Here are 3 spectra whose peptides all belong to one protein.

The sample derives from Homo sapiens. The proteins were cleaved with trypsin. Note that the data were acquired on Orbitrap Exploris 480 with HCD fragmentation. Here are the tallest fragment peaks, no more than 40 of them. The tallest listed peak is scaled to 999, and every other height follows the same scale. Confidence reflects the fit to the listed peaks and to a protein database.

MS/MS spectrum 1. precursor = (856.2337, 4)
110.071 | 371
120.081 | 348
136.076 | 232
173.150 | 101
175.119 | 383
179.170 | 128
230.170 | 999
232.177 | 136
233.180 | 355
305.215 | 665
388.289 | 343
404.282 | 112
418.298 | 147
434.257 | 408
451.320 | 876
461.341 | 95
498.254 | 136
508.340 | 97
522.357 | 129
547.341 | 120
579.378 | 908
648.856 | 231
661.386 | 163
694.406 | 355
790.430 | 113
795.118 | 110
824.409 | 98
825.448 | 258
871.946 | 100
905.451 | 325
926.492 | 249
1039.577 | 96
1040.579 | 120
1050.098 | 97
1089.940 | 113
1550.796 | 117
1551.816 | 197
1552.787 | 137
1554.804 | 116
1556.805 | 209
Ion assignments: 579.378 y3, 451.320 y1, 305.215 intact tag, 434.257 b1, 694.406 y4, 905.451 b5, 825.448 y5, 926.492 y6, 661.386 b3, 522.357 y2, 547.341 b2, 1040.579 y7 iso1, 790.430 b4, 795.118 b12 3+, 1039.577 y7
Best hit: [TMTpro]-ELNEDK[TMTpro]LEK[TMTpro]LEELTMDGAK[TMTpro]
Confidence: confident

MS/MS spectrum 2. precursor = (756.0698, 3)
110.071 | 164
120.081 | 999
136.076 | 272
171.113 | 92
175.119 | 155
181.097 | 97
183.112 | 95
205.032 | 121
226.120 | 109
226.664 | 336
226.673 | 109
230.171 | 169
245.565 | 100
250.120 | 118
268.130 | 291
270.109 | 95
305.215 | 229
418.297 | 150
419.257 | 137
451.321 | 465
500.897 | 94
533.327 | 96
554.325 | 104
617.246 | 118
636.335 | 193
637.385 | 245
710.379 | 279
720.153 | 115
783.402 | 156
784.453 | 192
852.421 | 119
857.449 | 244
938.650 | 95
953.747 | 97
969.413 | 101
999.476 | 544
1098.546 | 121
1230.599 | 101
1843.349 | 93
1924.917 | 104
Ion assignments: 120.081 imm(F), 999.476 b6, 451.321 y1, 637.385 y3, 305.215 intact tag, 636.335 b3, 784.453 y4, 783.402 b4, 418.297 b1, 1098.546 b7, 852.421 b5-H2O, 533.327 b2
Best hit: [TMTpro]-IDCFSEVPTSVFGEK[TMTpro]
Confidence: confident

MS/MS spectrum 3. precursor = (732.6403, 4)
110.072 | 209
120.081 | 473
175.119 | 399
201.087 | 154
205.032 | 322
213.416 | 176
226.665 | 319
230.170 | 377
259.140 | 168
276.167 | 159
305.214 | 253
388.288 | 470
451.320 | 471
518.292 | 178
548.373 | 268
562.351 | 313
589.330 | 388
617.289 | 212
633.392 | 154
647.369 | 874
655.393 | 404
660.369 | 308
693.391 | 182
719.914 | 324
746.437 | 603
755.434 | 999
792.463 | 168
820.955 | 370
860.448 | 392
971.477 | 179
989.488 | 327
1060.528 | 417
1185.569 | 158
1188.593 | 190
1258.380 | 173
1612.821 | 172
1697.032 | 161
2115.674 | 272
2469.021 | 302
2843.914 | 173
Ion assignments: 755.434 b8 2+, 647.369 b3, 746.437 b4, 1060.528 y10, 655.393 b6 2+, 175.119 y1, 860.448 y8, 589.330 y5, 820.955 b9 2+, 989.488 y9, 719.914 b7 2+, 562.351 int. K[TMTpro]E, 660.369 y6, 305.214 intact tag, 1188.593 y11, 693.391 int. MK[TMTpro]E, 971.477 y9-H2O, 518.292 y4, 792.463 int. VMK[TMTpro]E, 259.140 y2-NH3, 276.167 y2, 201.087 int. EA, 633.392 int. K[TMTpro]EA
Best hit: [TMTpro]-NLDVMK[TMTpro]EAMVQAEEAAAEITR
Confidence: confident

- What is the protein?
  Nucleolar protein 56 (NOP56, O00567).

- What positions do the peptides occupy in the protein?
  ELNEDKLEKLEELTMDGAK (222-240), IDCFSEVPTSVFGEK (382-396), NLDVMKEAMVQAEEAAAEITR (417-437).

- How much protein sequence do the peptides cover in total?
  Coverage by residue: 55 of 594 (9%).